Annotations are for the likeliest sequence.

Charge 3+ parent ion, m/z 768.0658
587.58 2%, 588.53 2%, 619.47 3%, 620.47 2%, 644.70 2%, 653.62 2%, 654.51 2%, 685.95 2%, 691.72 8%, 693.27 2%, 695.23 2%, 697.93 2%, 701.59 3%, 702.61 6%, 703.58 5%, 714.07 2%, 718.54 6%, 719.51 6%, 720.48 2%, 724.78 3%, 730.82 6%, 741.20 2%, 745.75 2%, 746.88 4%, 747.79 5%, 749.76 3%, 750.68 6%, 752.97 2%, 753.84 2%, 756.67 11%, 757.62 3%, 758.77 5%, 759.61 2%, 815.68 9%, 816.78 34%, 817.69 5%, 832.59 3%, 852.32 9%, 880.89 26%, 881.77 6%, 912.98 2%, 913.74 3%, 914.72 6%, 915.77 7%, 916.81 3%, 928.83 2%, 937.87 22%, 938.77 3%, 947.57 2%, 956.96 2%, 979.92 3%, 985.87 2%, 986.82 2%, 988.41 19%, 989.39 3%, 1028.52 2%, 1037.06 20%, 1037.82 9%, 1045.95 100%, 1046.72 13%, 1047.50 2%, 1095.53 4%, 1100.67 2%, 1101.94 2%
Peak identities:
ion	m/z
y21^2	1045.95
y16^2	816.78
y18^2	880.89
y19^2	937.87
y20^2	988.41
y17^2	852.32
y9	1028.52
Match: LVDTNGAGDAFVGGFLSHLVQGK
Reliability: 99%
Lower-ranked matches: -
Modified residues: none; Elemental formula: C103H160N28O32; Mass error: +0.1 ppm; Backbone bonds with an ion: 7 of 22; Precursor neutral mass: 2301.176 Da

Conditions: Species of origin: Selaginella moellendorffii. Recorded for this sample: run type: fraction series; material: green tissue; extract: native protein extract, size exclusion chromatography; fraction: SEC fraction 20. The enzyme used for digestion was trypsin. Instrument used: Orbitrap Fusion Lumos. Low-resolution MS/MS; allow 0.5 m/z on fragment masses.